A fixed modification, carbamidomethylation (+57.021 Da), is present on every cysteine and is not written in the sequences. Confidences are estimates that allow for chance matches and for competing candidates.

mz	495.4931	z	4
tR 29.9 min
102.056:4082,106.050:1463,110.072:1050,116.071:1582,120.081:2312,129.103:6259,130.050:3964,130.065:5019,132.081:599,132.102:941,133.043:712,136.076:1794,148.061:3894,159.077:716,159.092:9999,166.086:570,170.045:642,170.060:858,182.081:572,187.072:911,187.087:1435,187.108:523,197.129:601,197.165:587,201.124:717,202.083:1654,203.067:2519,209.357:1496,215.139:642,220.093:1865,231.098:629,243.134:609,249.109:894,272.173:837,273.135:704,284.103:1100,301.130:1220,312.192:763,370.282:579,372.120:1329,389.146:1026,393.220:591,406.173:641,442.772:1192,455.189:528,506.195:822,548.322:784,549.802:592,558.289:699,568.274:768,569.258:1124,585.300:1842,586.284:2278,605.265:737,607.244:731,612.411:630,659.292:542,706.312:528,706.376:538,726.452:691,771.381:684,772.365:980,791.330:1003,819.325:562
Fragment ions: y1 +E 148.06 | y2 +T 249.11 | b2^2 +KK 129.10 | b3 +I 370.28 | b5 +LE 612.41 | b6 +N 726.45 | b9^2 +WGE 549.80 | y1-18 130.05 | y2-18 231.10 | imm(E) 102.06 | imm(C(cam)) 133.04 | imm(W) 159.09
Possible peptides:
1) KKILENWGEVCRGCTE 0.90
Modified residues: only the fixed ones | Precursor mass error: +1.6 ppm | Matched intensity: 37% | Bond coverage: 7 of 15 | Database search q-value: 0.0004 | Neutral mass: 1977.943 Da | Residues the ladder does not order: L4-E5, W7-E9, V10-C14

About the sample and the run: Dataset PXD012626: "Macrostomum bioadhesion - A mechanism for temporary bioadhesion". The sample material stems from Macrostomum lignano. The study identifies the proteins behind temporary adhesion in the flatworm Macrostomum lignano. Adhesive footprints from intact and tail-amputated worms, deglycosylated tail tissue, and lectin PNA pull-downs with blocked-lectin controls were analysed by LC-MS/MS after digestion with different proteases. Conditions of this sample: strain: DV1; material: tail tissue; extract: deglycosylated. The peptides result from digestion with Lys-N. Instrument: Q Exactive; fragmentation: HCD.